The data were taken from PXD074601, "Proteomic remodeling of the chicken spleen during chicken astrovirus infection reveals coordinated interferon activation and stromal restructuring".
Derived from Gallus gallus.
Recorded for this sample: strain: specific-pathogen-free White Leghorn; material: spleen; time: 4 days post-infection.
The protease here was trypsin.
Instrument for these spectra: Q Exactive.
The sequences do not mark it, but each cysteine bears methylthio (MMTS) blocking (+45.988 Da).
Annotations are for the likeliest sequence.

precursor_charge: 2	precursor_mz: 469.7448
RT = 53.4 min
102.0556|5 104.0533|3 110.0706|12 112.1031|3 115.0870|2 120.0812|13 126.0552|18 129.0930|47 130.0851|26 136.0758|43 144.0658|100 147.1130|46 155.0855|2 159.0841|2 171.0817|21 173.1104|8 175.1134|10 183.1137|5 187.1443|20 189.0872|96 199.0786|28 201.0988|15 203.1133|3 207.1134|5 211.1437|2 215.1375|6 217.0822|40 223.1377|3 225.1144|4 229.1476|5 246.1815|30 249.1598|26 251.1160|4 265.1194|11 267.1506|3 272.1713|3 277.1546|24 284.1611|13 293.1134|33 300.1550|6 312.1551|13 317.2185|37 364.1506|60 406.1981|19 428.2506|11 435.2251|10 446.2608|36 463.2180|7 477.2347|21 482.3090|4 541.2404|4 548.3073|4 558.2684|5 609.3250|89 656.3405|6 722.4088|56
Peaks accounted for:
y1 +K: 147.1130
y2 +V: 246.1815
y3 +A: 317.2185
y4 +E: 446.2608
y5 +Y: 609.3250
y6 +L: 722.4088
b2 +DT: 217.0822
y1-NH3: 130.0851
y4-H2O: 428.2506
b3-H2O: 312.1551
a2: 189.0872
internal TL-CO: 187.1443
internal TL: 215.1375
internal LY-CO: 249.1598
internal YE-CO: 265.1194
internal LY: 277.1546
internal YE: 293.1134
internal EAV: 300.1550
internal YEA: 364.1506
internal LYE: 406.1981
internal YEAV: 463.2180
internal LYEA: 477.2347
immonium E: 102.0556
immonium Y: 136.0758
Sequence: DTLYEAVK
Est. probability: 99%
Mods: none | Molecular formula: C42H67N9O15 | Theoretical neutral mass: 937.4757 Da | Precursor error: -0.7 ppm | Bond coverage: 6 of 7 | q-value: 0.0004 | Precursor neutral mass: 937.475 Da | Order taken from the database: D1-T2